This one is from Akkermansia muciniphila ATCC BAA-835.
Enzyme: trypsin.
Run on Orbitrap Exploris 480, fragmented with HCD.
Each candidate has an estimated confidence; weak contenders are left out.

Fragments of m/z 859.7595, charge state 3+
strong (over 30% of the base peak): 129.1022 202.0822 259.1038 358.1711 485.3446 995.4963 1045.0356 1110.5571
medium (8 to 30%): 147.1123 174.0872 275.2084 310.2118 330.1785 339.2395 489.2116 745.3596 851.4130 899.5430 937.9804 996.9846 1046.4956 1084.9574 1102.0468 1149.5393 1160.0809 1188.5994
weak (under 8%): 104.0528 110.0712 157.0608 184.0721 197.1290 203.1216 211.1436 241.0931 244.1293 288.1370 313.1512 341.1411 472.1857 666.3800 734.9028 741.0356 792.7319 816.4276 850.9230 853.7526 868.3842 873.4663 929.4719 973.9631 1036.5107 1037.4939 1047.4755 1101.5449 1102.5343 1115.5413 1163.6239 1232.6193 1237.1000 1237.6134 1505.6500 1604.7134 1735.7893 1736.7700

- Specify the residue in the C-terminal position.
  K, lysine.

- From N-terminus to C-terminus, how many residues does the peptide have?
  A total of 22 residues.

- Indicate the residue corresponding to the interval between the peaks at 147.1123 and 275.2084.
  Observed difference: 128.0961. Matching residue: lysine (K). Residue mass: 128.0950.

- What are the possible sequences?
  NSGVMVDENYHFREPSMVPLKK
ID confidence: secure, 99%

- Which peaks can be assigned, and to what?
  - y18^2, 1110.56
- b2, 202.08
- y16^2, 995.50
- y17^2, 1045.04
- b3, 259.10
- y4, 485.34
- y1-18, 129.10
- b4, 358.17
- y20^2, 1188.60
- y15^2, 937.98
- a4, 330.18
- a2, 174.09
- internal PLK, 339.24
- y19^2, 1160.08
- y2, 275.21
- b5, 489.21
- y1, 147.11
- internal VPL, 310.21
- y18-17^2, 1102.05
- y8, 899.54
- y14^2, 873.47
- b3-18, 241.09
- internal VP, 197.13
- Imm-M, 104.05
- precursor-18^3, 853.75
- b4-17, 341.14
- b2-18, 184.07
- internal SGV, 244.13
- y17-17^2, 1036.51
- y13^2, 816.43
- y12^2, 734.90
- Imm-H, 110.07
- b5-17, 472.19
- y11^2, 666.38
- internal PL, 211.14
- y18-18^2, 1101.54
- y20^3, 792.73
- y15-17^2, 929.47
- internal GVM, 288.14